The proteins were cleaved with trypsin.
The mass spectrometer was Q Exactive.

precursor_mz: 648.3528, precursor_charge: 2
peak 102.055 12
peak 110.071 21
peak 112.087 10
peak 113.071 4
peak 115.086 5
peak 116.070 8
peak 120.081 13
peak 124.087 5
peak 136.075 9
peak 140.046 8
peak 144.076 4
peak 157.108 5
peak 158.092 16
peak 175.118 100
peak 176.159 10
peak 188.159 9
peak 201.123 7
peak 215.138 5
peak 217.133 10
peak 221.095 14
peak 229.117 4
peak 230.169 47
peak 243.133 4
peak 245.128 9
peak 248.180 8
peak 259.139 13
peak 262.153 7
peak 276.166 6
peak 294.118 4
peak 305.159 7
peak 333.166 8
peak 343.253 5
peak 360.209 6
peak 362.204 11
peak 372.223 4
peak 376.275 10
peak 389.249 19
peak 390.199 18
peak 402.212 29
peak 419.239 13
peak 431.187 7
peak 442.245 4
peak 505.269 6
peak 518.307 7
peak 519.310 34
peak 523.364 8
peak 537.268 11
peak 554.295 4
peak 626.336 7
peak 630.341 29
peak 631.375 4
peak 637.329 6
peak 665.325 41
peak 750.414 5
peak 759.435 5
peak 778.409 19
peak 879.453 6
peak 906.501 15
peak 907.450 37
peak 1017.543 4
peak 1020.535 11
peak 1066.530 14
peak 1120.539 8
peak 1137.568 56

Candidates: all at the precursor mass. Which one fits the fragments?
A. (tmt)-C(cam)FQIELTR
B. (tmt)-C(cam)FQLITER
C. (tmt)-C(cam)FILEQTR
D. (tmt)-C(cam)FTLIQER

(tmt)-C(cam)FQIELTR, choice A. b and y ion matches: 12 for A, 8 for B, 7 for C and 5 for D.

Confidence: 99%
Labelled peaks: 102.055 [imm E], 112.087 [imm R-17], 120.081 [imm F], 157.108 [y(1)-18], 158.092 [y(1)-17], 175.118 [y(1)], 215.138 [int. LT], 230.169 [cleaved tag], 243.133 [int. IE], 259.139 [y(2)-17], 276.166 [y(2)], 362.204 [a(1)], 372.223 [y(3)-17], 389.249 [y(3)], 390.199 [b(1)], 537.268 [b(2)], 631.375 [y(5)], 637.329 [a(3)], 665.325 [b(3)], 750.414 [a(4)], 759.435 [y(6)], 778.409 [b(4)], 879.453 [a(5)], 906.501 [y(7)], 907.450 [b(5)], 1020.535 [b(6)]